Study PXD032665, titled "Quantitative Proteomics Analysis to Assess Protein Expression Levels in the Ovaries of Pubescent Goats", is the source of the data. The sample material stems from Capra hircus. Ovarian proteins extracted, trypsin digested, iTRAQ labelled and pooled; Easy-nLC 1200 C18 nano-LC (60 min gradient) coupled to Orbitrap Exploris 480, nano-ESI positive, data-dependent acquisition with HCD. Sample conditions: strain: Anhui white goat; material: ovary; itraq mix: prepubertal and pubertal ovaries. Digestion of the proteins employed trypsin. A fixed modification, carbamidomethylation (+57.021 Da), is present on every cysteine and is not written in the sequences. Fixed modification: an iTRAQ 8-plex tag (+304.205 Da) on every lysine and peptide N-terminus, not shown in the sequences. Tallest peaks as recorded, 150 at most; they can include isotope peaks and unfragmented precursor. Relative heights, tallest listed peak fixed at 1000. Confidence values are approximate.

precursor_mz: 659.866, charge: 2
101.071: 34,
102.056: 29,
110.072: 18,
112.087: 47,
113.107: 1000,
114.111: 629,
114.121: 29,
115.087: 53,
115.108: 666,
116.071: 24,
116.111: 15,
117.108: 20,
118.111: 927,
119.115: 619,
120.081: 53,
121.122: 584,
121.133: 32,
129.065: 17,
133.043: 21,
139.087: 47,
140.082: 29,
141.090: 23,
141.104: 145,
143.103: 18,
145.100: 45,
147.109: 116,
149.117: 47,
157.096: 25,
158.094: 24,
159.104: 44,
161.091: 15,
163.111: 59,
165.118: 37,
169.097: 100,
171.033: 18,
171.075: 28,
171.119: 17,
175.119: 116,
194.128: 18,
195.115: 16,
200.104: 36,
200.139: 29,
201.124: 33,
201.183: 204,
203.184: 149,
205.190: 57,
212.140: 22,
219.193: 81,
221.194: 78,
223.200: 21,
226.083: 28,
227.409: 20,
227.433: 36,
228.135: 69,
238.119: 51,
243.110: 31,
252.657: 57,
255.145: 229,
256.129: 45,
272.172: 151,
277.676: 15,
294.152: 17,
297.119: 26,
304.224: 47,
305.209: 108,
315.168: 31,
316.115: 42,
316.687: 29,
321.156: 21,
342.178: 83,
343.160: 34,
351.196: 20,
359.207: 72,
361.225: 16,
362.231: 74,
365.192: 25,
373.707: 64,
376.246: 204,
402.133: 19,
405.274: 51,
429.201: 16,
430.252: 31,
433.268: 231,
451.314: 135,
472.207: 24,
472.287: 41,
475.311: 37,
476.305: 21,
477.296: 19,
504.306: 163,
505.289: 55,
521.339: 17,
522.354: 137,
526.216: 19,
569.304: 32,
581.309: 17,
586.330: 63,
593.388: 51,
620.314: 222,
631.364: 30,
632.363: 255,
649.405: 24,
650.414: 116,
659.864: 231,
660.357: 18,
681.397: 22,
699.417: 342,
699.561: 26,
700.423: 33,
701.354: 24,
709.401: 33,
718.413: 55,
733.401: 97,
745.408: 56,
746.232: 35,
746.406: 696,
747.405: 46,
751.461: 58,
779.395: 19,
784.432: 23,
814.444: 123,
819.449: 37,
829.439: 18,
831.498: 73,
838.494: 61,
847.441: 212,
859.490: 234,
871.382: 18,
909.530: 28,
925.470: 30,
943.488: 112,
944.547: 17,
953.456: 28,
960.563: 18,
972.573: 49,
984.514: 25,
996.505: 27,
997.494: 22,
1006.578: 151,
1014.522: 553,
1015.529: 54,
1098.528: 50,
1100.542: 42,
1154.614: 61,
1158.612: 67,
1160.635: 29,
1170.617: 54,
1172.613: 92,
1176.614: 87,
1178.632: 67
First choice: AEDLNISPR
Probability correct: 0.99
Molecular formula: C49[13C]7H95N16[15N]O19; Calculated monoisotopic mass: 1317.7195 Da; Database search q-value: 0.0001; Protein's organism: Capra hircus; Neutral mass: 1317.717 Da; Order not shown by the fragments: none
Identified fragments:
mz,ion
102.06,imm. E
112.09,imm. R-NH3
113.11,reporter ion
114.11,reporter ion
114.12,reporter ion
115.11,reporter ion
116.11,reporter ion
117.11,reporter ion
118.11,reporter ion
119.12,reporter ion
121.12,reporter ion
158.09,y1-NH3+
175.12,y1+
228.14,y4-NH3++
255.15,y2-NH3+
272.17,y2+
315.17,internal NIS
342.18,y3-NH3+
343.16,internal DLN
359.21,y3+
376.25,b1+
472.21,internal EDLN
472.29,y4+
477.30,a2+
505.29,b2+
569.30,y5-NH3+
586.33,y5+
620.31,b3+
659.86,parent++
681.40,y6-H2O+
699.42,y6+
700.42,y6+ isotope
733.40,b4+
814.44,y7+
819.45,a5+
829.44,b5-H2O+
847.44,b5+
925.47,y8-H2O+
943.49,y8+
Apparently also in the isolation window: GAAQNIIPASTGAAK/3 at m/z 660.05, with b2+ 433.27, y1+ 451.31, b3+ 504.31, y2+ 522.35, y3+ 593.39, b4+ 632.36, y4+ 650.41, b5+ 746.41, y5+ 751.46, y6+ 838.49, b6+ 859.49, y7+ 909.53, b7+ 972.57, y8+ 1006.58